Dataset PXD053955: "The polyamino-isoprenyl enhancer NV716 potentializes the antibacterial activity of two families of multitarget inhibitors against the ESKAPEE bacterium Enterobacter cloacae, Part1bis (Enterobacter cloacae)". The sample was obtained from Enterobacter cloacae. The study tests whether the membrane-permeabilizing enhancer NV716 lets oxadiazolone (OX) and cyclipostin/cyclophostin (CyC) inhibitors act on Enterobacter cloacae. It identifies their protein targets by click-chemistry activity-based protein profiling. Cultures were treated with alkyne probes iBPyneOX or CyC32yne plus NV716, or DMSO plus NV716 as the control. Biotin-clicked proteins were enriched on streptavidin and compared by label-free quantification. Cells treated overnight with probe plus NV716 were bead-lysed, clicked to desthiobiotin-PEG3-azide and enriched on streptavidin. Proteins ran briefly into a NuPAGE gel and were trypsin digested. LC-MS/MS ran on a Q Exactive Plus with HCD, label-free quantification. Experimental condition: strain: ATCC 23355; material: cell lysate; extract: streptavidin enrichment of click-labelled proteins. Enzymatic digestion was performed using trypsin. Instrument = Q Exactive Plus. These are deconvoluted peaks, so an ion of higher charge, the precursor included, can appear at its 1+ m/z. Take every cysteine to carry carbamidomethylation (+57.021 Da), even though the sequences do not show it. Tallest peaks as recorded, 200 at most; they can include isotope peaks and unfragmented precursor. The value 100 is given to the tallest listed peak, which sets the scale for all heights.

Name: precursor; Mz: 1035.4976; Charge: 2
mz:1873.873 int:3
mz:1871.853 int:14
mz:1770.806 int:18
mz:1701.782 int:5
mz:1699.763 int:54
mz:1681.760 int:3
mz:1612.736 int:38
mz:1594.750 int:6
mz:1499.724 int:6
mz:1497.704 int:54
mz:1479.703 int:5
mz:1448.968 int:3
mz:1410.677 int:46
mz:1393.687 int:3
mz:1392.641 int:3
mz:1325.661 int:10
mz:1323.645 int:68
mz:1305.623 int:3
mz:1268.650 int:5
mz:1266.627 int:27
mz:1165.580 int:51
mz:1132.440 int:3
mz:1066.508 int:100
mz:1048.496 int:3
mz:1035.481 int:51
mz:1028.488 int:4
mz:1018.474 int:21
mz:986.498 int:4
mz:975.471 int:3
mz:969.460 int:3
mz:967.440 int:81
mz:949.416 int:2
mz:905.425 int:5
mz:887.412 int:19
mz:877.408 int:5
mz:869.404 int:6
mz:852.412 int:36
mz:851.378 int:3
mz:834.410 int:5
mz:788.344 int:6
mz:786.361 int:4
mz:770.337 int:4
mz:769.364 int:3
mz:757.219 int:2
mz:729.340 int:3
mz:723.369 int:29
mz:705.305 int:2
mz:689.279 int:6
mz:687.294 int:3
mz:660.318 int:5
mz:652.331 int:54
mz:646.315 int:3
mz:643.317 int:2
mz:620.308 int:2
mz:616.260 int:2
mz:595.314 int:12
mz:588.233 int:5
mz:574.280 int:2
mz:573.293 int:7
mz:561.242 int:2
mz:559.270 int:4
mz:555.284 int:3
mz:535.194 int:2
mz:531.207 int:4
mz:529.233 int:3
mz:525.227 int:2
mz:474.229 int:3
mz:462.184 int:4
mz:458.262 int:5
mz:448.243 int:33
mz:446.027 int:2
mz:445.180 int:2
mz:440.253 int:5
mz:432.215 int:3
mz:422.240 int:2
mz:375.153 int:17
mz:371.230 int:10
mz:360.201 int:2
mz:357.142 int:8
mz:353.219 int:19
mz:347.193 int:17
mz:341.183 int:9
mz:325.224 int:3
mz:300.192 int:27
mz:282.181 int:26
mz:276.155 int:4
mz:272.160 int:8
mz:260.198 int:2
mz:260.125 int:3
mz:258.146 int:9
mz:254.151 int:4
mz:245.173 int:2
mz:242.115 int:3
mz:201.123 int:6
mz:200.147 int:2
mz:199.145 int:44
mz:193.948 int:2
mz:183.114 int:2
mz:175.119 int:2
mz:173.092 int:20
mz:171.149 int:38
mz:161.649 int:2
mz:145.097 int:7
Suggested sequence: VVTASDSSGTVVDEAGFTAEK (confident)
Chemical formula: C87H140N22O36
Calculated monoisotopic mass: 2068.9801 Da
Precursor mass error: +0.3 ppm
Backbone bonds with an ion: 18 of 20
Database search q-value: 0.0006
Peak assignments:
internal TA-CO	145.097
a2	171.149
internal TA	173.092
internal VT-H2O	183.114
b2	199.145
b2 isotope	200.147
internal VT	201.123
internal TAS-H2O	242.115
internal VTA-H2O	254.151
y2-H2O	258.146
internal TAS	260.125
internal VTA	272.160
y2	276.155
b3-H2O	282.181
b3	300.192
y3	347.193
b4-H2O	353.219
b4	371.230
internal TASD	375.153
b5-H2O	440.253
y4	448.243
b5	458.262
b6-H2O	555.284
b6	573.293
y5	595.314
y6	652.331
b7	660.318
y7	723.369
b8-H2O	729.340
b9-H2O	786.361
y8-H2O	834.410
y8	852.412
b10-H2O	887.412
b10	905.425
y9	967.440
y10-H2O	1048.496
y10	1066.508
y11	1165.580
y12	1266.627
y13	1323.645
y14	1410.677
y15-H2O	1479.703
y15	1497.704
y16	1612.736
y17-H2O	1681.760
y17	1699.763
y18	1770.806
y19	1871.853